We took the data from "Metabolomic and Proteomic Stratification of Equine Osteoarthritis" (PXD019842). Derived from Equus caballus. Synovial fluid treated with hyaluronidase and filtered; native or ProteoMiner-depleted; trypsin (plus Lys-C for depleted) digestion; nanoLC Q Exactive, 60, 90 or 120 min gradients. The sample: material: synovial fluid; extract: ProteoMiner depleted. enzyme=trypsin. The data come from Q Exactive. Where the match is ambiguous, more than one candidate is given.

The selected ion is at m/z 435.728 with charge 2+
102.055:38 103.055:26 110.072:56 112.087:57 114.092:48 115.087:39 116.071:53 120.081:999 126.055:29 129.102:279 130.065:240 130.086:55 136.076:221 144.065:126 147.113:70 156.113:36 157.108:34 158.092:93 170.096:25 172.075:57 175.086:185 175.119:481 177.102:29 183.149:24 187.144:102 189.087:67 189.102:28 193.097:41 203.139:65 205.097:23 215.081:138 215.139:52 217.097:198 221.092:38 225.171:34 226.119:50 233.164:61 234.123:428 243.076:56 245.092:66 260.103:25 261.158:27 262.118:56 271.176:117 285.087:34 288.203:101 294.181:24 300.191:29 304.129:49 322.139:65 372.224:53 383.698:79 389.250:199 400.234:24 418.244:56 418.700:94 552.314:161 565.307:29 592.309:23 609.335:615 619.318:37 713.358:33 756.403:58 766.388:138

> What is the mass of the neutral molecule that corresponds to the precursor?
A neutral mass of 869.441 Da follows from (m/z − 1.00728) × 2.

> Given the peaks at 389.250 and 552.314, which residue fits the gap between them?
The match is tyrosine (Y): gap 163.064, residue mass 163.063.

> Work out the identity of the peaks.
y1 175.119
y2 288.203
y3 389.250
y4 552.314
y5 609.335
y6 756.403
b2 262.118
y1-H2O 157.108
y1-NH3 158.092
y2-NH3 271.176
y3-NH3 372.224
y5-NH3 592.309
b2-NH3 245.092
a2 234.123
int. FG-CO 177.102
int. TL-CO 187.144
int. GY-CO 193.097
int. FG 205.097
int. TL 215.139
int. GY 221.092
int. GYT-H2O 304.129
int. GYT 322.139
imm. R-NH3 112.087
imm. F 120.081
imm. Y 136.076

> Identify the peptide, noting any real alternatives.
NFGYTLR
Probability: 99%
Close rivals: n/a

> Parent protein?
Serpin family D member 1 (SERPIND1, F7BM31), residues 210 to 216.

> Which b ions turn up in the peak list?
b2.